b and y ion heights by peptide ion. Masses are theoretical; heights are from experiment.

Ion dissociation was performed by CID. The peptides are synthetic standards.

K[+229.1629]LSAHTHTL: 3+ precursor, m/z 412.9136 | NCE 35
132.102 58 y1
233.150 290 y2
236.178 29 b2^2
279.694 58 b3^2
304.661 159 y5^2
315.213 29 b4^2
340.180 174 y6^2
370.208 521 y3
383.696 463 y7^2
434.266 58 b6^2
440.238 43 y8^2
471.256 565 y4
502.796 999 b7^2
553.319 536 b8^2
558.381 145 b3
608.315 232 y5
629.418 159 b4
679.352 72 y6
766.384 87 y7
867.525 29 b6

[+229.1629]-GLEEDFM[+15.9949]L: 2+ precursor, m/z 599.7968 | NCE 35
279.137 318 y2
426.206 91 y3
529.318 227 b3
541.233 91 y4
658.361 136 b4
670.275 91 y5
773.388 227 b5
920.456 999 b6
1067.492 182 b7

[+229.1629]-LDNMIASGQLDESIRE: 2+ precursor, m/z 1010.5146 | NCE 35
304.162 10 y2
343.254 90 b1
417.246 50 y3
458.281 679 b2
504.278 320 y4
567.275 10 y10^2
572.324 360 b3
602.794 50 y11^2
633.320 999 y5
659.336 60 y12^2
703.365 659 b4
724.856 20 y13^2
748.347 150 y6
781.878 20 y14^2
816.449 729 b5
839.391 30 y15^2
861.431 110 y7
887.486 599 b6
936.988 400 b15^2
974.518 290 b7
989.490 90 y8
1031.539 70 b8
1046.511 270 y9
1133.543 450 y10
1159.598 250 b9
1204.580 699 y11
1272.682 140 b10
1317.664 350 y12
1387.709 849 b11
1448.705 140 y13
1516.751 180 b12
1562.748 689 y14
1603.783 40 b13
1677.775 210 y15
1716.868 40 b14

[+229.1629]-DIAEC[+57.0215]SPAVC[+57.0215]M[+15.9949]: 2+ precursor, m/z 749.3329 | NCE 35
326.084 386 y2
345.197 182 b1
425.152 114 y3
458.281 68 b2
496.189 23 y4
529.318 114 b3
593.242 340 y5
658.361 272 b4
680.274 204 y6
818.392 114 b5
840.305 91 y7
905.424 431 b6
969.347 91 y8
1002.476 68 b7
1040.385 91 y9
1073.513 250 b8
1153.469 45 y10
1172.582 999 b9
1332.613 91 b10

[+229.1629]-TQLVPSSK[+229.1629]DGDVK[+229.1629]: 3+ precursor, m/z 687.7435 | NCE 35
331.218 130 b1
376.276 280 y1
459.276 170 b2
475.344 619 y2
560.342 230 y6^2
572.361 450 b3
590.371 410 y3
603.858 80 y7^2
647.393 569 y4
650.405 160 b8^2
671.429 759 b4
695.901 450 y9^2
707.919 769 b9^2
736.430 200 b10^2
745.435 230 y10^2
762.419 100 y5
768.482 30 b5
793.943 999 b11^2
801.977 160 y11^2
843.477 320 b12^2
855.514 120 b6
866.006 150 y12^2
942.546 80 b7
1119.677 10 y6
1390.794 90 y9
1414.831 10 b9

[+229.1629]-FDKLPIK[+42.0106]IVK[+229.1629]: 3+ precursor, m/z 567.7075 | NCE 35
310.684 20 b3^2
367.226 30 b4^2
376.276 440 y1
377.239 90 b1
379.771 180 y4^2
415.752 100 b5^2
472.294 190 b6^2
475.344 999 y2
484.839 749 y6^2
492.266 10 b2
541.381 80 y7^2
557.347 919 b7^2
588.428 779 y3
605.428 40 y8^2
613.889 859 b8^2
620.361 130 b3
663.423 250 b9^2
733.445 719 b4
758.534 340 y4
871.618 40 y5
943.581 120 b6
968.671 80 y6
1113.687 10 b7

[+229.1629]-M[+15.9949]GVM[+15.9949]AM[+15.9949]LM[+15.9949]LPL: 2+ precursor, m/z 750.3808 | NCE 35
229.155 266 y2
342.239 133 y3
602.358 133 y5
898.403 67 b6
1011.487 67 b7
1158.523 200 b8
1271.607 999 b9

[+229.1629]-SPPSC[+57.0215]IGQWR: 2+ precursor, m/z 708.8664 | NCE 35
317.202 270 b1
361.198 10 y2
414.255 30 b2
489.257 20 y3
502.243 50 y8^2
546.278 70 y4
550.769 589 y9^2
598.340 10 b4
659.362 60 y5
758.370 60 b5
819.393 40 y6
871.455 80 b6
906.425 50 y7
928.476 60 b7
1003.478 150 y8
1056.535 130 b8
1100.531 999 y9
1242.614 90 b9

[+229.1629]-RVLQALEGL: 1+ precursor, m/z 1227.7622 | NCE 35
386.271 30 b1
485.340 20 b2
598.424 50 b3
726.482 80 b4
797.519 50 b5
910.604 120 b6
1039.646 999 b7
1096.668 210 b8